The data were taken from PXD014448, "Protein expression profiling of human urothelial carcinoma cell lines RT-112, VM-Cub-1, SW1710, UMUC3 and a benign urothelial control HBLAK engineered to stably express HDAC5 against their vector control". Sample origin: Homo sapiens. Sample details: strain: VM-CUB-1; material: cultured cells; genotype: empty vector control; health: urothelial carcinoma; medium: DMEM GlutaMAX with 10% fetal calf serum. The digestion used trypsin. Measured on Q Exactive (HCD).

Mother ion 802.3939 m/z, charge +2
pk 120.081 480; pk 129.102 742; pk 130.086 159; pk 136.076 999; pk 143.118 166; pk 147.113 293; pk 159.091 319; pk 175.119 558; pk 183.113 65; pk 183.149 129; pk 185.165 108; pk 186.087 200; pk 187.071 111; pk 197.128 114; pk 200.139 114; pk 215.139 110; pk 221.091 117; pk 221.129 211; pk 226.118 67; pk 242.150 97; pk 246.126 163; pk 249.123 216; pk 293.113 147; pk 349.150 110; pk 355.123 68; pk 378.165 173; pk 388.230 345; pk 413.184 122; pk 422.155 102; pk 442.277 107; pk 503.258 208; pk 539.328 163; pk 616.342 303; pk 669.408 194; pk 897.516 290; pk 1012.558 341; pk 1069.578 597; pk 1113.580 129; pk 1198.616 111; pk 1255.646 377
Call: YGQGEGPIWLDNVR (0.99)
Modifications: none
Chemical formula: C72H106N20O22
Precursor mass error: -3.6 ppm
Intensity explained: 50%
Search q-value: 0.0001
Protein: Lysyl oxidase homolog 4 (LOXL4, Q96JB6)
Protein's organism: Homo sapiens
Neutral mass: 1602.773 Da
Explained peaks:
ion	m/z
Imm-Y	136.076
Imm-W	159.091
y(1)	175.119
internal-GQ	186.087
internal-GE	187.071
b(2)	221.091
b(3)	349.150
y(3)	388.230
y(4)	503.258
y(5)	616.342
y(8)	1012.558
y(9)	1069.578
y(10)	1198.616
y(11)	1255.646